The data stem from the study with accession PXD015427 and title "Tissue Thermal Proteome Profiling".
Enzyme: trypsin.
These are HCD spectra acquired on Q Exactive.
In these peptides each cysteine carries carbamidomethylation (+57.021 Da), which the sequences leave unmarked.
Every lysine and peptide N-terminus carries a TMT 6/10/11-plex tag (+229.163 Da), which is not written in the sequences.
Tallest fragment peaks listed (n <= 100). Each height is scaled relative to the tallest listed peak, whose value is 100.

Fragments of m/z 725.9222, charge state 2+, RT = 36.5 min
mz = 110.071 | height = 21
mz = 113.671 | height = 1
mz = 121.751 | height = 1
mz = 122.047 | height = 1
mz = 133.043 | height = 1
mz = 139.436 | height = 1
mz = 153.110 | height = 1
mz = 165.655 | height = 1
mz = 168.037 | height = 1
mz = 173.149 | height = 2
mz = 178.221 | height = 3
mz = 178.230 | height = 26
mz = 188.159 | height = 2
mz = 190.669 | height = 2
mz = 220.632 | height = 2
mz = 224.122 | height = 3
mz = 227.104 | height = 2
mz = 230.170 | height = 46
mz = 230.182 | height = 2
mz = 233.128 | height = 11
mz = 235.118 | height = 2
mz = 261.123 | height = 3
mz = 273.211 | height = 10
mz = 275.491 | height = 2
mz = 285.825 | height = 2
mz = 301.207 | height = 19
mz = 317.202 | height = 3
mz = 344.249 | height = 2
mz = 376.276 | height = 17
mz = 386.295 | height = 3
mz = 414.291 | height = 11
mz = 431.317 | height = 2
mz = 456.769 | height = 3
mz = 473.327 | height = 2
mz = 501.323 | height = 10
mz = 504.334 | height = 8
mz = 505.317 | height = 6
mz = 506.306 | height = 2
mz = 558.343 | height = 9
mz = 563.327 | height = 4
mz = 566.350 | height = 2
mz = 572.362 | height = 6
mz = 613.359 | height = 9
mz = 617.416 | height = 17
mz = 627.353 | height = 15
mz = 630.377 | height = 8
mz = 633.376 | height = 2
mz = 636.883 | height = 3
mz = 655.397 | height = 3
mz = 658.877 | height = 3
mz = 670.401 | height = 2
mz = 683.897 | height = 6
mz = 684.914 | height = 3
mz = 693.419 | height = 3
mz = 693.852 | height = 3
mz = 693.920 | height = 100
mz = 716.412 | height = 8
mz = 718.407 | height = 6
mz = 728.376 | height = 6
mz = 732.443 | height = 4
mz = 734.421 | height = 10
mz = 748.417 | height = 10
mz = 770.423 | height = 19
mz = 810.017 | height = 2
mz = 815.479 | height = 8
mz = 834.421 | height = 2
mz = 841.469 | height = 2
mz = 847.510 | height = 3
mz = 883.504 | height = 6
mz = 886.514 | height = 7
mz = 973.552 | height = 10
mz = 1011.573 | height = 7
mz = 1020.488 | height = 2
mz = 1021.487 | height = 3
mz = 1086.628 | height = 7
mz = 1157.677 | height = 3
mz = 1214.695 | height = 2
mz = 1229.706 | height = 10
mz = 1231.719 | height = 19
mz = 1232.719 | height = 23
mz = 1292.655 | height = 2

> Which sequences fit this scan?
ALSAM[Oxidation]DLQK (confidence 0.99)

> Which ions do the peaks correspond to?
230.17 = intact tag | 273.21 = a1 | 301.21 = b1 | 376.28 = y1 | 386.30 = a2 | 414.29 = b2 | 473.33 = a3 | 501.32 = b3 | 504.33 = y2 | 572.36 = b4 | 617.42 = y3 | 655.40 = b5-CH4SO | 693.92 = parent-CH4SO++ | 732.44 = y4 | 770.42 = b6-CH4SO | 815.48 = y5-CH4SO | 834.42 = b6 | 883.50 = b7-CH4SO | 886.51 = y6-CH4SO | 973.55 = y7-CH4SO | 1011.57 = b8-CH4SO | 1086.63 = y8-CH4SO

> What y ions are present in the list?
y1, y2, y3 and y4.

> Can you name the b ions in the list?
b1, b2, b3, b4 and b6.

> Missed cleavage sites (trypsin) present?
No, none.